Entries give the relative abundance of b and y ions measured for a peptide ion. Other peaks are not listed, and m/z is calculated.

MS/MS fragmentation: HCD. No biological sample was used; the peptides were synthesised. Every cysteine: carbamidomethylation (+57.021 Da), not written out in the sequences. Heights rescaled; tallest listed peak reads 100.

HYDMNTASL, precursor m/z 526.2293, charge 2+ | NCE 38
110.071 85 immonium H
132.102 98 y1
219.134 100 y2
301.130 79 b2
381.647 8 b6(2+)
416.156 68 b3
417.166 12 b7(2+)
547.197 75 b4
661.240 69 b5
762.288 30 b6
833.325 13 b7

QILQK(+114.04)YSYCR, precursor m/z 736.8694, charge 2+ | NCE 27
175.119 9 y1
242.150 45 b2
335.150 17 y2
355.234 16 b3
483.293 8 b4
495.727 7 y6(2+)
498.213 19 y3
559.756 21 y7(2+)
585.245 53 y4
616.298 38 y8(2+)
672.840 5 y9(2+)
725.430 4 b5
748.308 100 y5
990.446 72 y6
1118.505 61 y7
1231.589 79 y8

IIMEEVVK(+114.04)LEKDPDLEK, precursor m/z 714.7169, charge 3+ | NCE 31
147.113 9 y1
227.175 37 b2
276.155 8 y2
358.216 3 b3
389.239 13 y3
487.258 2 b4
504.266 2 y4
601.319 61 y5
664.856 12 y10(2+)
714.391 23 y11(2+)
715.370 26 b6
716.346 12 y6
763.925 12 y12(2+)
814.438 1 b7
819.942 3 b13(2+)
828.446 25 y13(2+)
844.441 11 y7
892.967 36 y14(2+)
958.488 100 y15(2+)
973.484 10 y8
1015.030 16 y16(2+)
1056.576 3 b8
1086.568 13 y9
1328.706 9 y10
1427.774 3 y11

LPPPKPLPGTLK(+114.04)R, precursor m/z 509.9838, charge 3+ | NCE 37
175.119 12 y1
211.144 25 b2
267.176 5 b5(2+)
308.197 2 b3
315.702 6 b6(2+)
316.198 2 y4(2+)
393.235 43 y6(2+)
417.257 5 y2
449.777 2 y7(2+)
498.303 6 y8(2+)
530.341 10 y3
533.345 22 b5
562.351 13 y9(2+)
610.877 12 y10(2+)
630.397 9 b6
631.389 17 y4
659.404 98 y11(2+)
688.410 33 y5
707.930 3 y12(2+)
743.481 2 b7
785.463 92 y6
898.547 8 y7
995.600 100 y8
1123.695 10 y9
1220.747 12 y10